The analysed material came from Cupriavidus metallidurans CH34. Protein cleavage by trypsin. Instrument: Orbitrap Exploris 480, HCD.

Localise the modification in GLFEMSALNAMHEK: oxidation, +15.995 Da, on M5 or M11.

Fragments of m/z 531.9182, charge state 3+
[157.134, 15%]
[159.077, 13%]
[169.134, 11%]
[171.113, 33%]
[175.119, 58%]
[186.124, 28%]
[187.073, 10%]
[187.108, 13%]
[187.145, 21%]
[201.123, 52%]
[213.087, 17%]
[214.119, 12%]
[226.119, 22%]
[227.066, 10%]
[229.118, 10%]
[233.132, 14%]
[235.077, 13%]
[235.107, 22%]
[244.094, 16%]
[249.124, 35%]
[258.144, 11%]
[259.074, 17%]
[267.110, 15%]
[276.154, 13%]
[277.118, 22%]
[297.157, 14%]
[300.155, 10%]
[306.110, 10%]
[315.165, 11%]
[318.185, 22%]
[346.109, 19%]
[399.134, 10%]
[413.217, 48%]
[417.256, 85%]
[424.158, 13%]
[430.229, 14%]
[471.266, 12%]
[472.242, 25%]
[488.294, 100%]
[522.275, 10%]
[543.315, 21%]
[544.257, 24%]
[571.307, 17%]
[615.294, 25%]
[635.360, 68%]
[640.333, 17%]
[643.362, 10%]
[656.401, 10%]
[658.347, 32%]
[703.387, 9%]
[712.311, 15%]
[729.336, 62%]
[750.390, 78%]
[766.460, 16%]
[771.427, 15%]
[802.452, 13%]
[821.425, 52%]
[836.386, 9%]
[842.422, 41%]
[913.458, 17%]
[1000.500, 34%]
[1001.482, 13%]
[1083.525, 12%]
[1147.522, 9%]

Site: M5. Peptide: GLFEM[+15.9949]SALNAMHEK. Evidence: y(6) at 729.336, y(7) at 842.422 and y(9) at 1000.500. Fits M5. Does not fit M11.

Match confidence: 99%
Annotation: y(2) = 276.154 | y(3) = 413.217 | y(4) = 544.257 | y(5) = 615.294 | y(6) = 729.336 | y(7) = 842.422 | y(8) = 913.458 | y(9) = 1000.500 | y(10) = 1147.522 | b(2) = 171.113 | b(3) = 318.185 | y(2)-H2O = 258.144 | y(10)-CH4SO = 1083.525 | int. FEM[+15.9949] = 424.158